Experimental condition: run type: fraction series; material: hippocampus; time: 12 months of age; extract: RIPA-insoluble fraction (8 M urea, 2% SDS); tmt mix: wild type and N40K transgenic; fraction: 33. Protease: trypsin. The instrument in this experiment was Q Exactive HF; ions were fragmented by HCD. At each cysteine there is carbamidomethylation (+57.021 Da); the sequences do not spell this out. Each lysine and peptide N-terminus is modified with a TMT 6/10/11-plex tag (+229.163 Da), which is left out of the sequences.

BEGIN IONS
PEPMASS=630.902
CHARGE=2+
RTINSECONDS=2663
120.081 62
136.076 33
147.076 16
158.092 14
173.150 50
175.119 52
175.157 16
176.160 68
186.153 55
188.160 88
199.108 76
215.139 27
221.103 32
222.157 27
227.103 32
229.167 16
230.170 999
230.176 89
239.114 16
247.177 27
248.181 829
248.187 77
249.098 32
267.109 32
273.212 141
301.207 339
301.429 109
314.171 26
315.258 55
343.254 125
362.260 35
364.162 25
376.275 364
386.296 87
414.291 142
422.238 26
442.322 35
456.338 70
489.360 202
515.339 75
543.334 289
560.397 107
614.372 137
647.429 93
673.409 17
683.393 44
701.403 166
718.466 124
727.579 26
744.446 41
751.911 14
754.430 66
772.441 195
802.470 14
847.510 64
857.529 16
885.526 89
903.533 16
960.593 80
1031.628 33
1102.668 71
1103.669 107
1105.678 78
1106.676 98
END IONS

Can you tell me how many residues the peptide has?
The peptide has 7 residues.

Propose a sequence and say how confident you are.
ALEQTLK, good

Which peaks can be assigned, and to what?
230.170 is intact tag, 273.212 is a1, 301.207 is b1, 376.275 is y1, 386.296 is a2, 414.291 is b2, 489.360 is y2, 515.339 is a3, 543.334 is b3, 718.466 is y4, 744.446 is a5, 754.430 is b5-H2O, 772.441 is b5, 847.510 is y5, 857.529 is a6, 885.526 is b6, 960.593 is y6

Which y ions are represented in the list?
y1, y2, y4, y5 and y6.